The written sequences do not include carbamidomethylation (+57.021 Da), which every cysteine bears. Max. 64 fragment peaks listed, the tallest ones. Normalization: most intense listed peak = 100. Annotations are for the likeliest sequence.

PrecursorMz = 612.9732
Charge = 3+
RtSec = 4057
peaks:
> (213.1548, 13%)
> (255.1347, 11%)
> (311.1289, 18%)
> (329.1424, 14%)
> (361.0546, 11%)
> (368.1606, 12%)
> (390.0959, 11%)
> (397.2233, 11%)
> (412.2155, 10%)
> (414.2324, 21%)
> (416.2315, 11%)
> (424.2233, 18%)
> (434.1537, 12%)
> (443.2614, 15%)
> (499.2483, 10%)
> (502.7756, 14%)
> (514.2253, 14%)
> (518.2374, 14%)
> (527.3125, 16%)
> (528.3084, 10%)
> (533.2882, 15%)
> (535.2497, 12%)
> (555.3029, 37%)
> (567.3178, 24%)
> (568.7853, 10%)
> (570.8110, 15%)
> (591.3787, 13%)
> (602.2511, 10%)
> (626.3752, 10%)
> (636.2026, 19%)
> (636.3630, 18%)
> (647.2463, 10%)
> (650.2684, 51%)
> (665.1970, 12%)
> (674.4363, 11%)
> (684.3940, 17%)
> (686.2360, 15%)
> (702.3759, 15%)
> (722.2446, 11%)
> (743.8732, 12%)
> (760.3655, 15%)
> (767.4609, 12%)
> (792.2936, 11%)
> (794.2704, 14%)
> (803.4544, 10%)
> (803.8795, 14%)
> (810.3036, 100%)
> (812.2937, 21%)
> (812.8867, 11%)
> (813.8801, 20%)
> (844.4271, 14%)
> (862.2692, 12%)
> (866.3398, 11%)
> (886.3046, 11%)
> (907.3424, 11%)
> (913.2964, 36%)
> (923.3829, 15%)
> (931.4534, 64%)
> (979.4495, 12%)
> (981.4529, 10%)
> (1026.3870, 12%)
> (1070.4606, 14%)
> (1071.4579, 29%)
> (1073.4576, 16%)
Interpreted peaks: 535.2497 [y(4)]; 650.2684 [y(5) +D]; 810.3036 [y(6) +C]; 923.3829 [y(7) +L]; 1070.4606 [y(8) +F]; 812.8867 [y(14)(2+)]; 213.1548 [b(2) +VL]; 767.4609 [b(8)]; 518.2374 [y(4)-17]; 792.2936 [y(6)-18]; 803.8795 [y(14)-18(2+)]; 636.3630 [b(7)-18]; 329.1424 [PGSS internal]
Suggested sequence: VLPGSSILFLCDMQEK (good, 90%)
Mods: only the fixed ones
Molecular formula: C81H133N19O25S2
Calculated monoisotopic mass: 1835.9161 Da
Precursor mass error: -10.0 ppm
Cleavages seen: 6 of 15
Residues the ladder does not order: V1-L2, P3-L8, M13-K16

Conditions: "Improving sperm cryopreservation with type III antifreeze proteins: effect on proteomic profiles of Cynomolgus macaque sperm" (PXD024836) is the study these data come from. The sample: organism: Macaca fascicularis; material: sperm. Digestion enzyme: trypsin. Mass spectrometer used: timsTOF Pro.